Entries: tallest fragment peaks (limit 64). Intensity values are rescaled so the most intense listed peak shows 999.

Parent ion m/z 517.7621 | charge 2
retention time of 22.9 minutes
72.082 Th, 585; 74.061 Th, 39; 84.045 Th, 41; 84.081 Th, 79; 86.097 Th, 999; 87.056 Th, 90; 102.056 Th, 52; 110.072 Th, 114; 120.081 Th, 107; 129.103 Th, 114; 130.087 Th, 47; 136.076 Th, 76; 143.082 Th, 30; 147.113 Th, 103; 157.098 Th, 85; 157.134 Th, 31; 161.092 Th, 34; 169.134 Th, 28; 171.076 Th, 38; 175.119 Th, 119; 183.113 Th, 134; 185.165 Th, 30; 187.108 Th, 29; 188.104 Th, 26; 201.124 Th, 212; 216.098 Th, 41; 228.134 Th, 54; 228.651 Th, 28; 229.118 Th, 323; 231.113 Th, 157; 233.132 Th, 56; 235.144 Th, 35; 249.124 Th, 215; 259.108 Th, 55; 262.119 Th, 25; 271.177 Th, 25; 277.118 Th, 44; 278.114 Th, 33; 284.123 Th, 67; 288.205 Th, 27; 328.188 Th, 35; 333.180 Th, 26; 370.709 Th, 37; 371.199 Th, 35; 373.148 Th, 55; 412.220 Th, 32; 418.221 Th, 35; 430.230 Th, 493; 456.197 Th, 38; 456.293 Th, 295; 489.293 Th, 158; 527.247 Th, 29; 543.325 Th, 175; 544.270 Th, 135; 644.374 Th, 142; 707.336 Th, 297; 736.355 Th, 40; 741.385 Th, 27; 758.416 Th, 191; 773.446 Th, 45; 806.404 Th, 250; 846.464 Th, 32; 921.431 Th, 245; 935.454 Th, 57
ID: LDVYNPGEK (99%)
Mass error: +1.6 ppm
Bond coverage: 7 of 8
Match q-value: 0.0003
Organism: Photorhabdus laumondii
Measured neutral mass: 1033.510 Da
Residues whose order the peaks leave open: G7-E8
Annotated peaks: 72.082: V immonium; 84.045: E-H2O immonium; 84.081: K-NH3 immonium; 86.097: L/I immonium; 87.056: N immonium; 102.056: E immonium; 129.103: y1-H2O; 130.087: y1-NH3; 136.076: Y immonium; 147.113: y1; 201.124: a2; 229.118: b2; 278.114: internal YN; 284.123: internal PGE; 328.188: b3; 333.180: y3; 412.220: y4-H2O; 430.230: y4; 527.247: y5-NH3; 544.270: y5; 707.336: y6; 806.404: y7; 921.431: y8

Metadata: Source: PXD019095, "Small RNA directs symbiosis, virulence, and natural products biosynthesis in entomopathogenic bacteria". In terms of species, the sample is from Photorhabdus laumondii. For digestion, trypsin was used. MS/MS acquired on Q Exactive.